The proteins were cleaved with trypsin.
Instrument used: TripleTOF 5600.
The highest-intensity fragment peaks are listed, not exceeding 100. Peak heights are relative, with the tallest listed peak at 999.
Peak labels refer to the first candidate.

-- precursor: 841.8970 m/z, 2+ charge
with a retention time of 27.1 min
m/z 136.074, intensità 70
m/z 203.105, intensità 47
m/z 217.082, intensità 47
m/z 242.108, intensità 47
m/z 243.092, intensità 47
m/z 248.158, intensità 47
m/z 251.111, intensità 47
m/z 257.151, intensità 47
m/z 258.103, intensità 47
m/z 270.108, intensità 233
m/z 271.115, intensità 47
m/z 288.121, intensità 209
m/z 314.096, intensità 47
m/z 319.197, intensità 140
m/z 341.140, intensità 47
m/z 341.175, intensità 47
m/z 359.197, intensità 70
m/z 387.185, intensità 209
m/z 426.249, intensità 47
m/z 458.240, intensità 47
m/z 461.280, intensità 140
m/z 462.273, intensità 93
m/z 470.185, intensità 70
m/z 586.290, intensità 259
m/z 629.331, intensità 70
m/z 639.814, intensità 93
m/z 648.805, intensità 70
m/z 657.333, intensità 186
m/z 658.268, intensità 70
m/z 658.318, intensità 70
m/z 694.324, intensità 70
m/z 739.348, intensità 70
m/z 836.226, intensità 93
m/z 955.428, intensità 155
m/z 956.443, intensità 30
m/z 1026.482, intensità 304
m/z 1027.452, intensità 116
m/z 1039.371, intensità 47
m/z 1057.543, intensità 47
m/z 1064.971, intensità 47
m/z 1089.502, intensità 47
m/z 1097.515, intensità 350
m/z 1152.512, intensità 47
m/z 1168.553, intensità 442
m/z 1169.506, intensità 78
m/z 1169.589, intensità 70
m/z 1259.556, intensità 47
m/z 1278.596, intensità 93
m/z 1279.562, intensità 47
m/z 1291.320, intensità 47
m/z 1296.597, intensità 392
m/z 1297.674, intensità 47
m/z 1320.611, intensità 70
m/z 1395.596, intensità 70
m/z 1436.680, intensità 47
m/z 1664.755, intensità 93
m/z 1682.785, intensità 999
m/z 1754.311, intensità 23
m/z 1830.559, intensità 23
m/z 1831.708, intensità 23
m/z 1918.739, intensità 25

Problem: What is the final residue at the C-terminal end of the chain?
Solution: Lysine (K).

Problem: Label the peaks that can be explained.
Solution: 1682.785: prec | 1168.553: y12 | 1296.597: y13 | 1097.515: y11 | 1026.482: y10 | 586.290: b6 | 270.108: b3-H2O | 288.121: b3 | 387.185: b4 | 657.333: b7 | 955.428: y9 | 461.280: y5 | 319.197: y3 | 639.814: y13-H2O²⁺ | 1278.596: y13-H2O | 136.074: imm. Y | 629.331: a7 | 648.805: y13²⁺ | 739.348: y7 | 217.082: b2 | 248.158: y2 | 1089.502: b11-H2O | 1279.562: y13-NH3

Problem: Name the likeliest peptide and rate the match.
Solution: DTAVQAAADTYDAAATK
P(correct): 0.99

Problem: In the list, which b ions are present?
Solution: b2, b3, b4, b6 and b7.